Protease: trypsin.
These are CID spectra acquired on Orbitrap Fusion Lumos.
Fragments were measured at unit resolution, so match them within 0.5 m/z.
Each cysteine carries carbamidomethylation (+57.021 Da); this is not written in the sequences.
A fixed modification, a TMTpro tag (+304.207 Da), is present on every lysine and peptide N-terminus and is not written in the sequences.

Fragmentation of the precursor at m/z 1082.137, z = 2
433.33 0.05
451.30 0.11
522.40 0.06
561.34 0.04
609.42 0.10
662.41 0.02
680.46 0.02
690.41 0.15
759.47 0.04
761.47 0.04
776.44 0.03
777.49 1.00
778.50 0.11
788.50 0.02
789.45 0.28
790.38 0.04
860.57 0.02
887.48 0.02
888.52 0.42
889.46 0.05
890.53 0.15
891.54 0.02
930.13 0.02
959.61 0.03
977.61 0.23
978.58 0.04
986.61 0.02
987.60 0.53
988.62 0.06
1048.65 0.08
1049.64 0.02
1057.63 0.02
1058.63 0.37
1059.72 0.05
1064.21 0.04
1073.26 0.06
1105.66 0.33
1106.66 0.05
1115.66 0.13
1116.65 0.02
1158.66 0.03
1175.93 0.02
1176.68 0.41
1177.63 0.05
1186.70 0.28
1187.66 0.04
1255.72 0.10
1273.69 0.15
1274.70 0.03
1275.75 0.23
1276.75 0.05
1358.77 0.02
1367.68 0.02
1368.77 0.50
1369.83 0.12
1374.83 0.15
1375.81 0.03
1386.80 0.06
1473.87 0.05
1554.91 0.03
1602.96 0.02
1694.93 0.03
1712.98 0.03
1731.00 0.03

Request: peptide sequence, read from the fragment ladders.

In neutral form, the 2+ precursor at m/z 1082.137 has a mass of 2162.259 Da.

The y ions, taken from the C-terminus, build up from water plus a proton (19.018):
y1 451.30: +432.28 = K(+304.21)
y2 522.40: +71.10 = A
y3 609.42: +87.02 = S
y4 680.46: +71.04 = A
y5 777.49: +97.03 = P
y6 890.53: +113.04 = L/I
y7 977.61: +87.08 = S
y8 1048.65: +71.04 = A
y9 1105.66: +57.01 = G
y10 1176.68: +71.02 = A
y11 1275.75: +99.07 = V
y12 1374.83: +99.08 = V
y13 1473.87: +99.04 = V
y14 1602.96: +129.09 = E
y15 1731.00: +128.04 = Q
Mass difference, last y ion to MH+: 432.27 = Q with the terminal +304.21

Start at 1.007 (a proton) and follow the b series from the N-terminus:
b2 561.34: +560.33 = maybe Q + Q, after taking off the terminal +304.21
b3 690.41: +129.07 = E
b4 789.45: +99.04 = V
b5 888.52: +99.07 = V
b6 987.60: +99.08 = V
b7 1058.63: +71.03 = A
b8 1115.66: +57.03 = G
b9 1186.70: +71.04 = A
b10 1273.69: +86.99 = S
b11 1386.80: +113.11 = L/I
b13 1554.91: +168.11 = perhaps A + P (order unknown)
Delta (MH+ - H2O - last b): 590.35 = a gap (residues unknown)

This spectrum was matched to QQEVVVAGASLPASAK, which has a computed mass of 2162.256 Da. These steps cannot tell L from I.

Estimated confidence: firm
Peak assignments: 451.30: y1; 522.40: y2; 561.34: b2; 609.42: y3; 680.46: y4; 690.41: b3; 759.47: y5-H2O; 761.47: a4; 777.49: y5; 778.50: y5 13C; 789.45: b4; 790.38: b4 13C; 860.57: a5; 888.52: b5; 889.46: b5 13C; 890.53: y6; 891.54: y6 13C; 977.61: y7; 978.58: y7 13C; 987.60: b6; 988.62: b6 13C; 1048.65: y8; 1049.64: y8 13C; 1058.63: b7; 1059.72: b7 13C; 1073.26: parent-H2O^2; 1105.66: y9; 1106.66: y9 13C; 1115.66: b8; 1116.65: b8 13C; 1176.68: y10; 1177.63: y10 13C; 1186.70: b9; 1187.66: b9 13C; 1255.72: b10-H2O; 1273.69: b10; 1274.70: b10 13C; 1275.75: y11; 1276.75: y11 13C; 1358.77: a11; 1368.77: b11-H2O; 1369.83: b11-H2O 13C; 1374.83: y12; 1375.81: y12 13C; 1386.80: b11; 1473.87: y13; 1554.91: b13; 1602.96: y14; 1694.93: b15-H2O; 1731.00: y15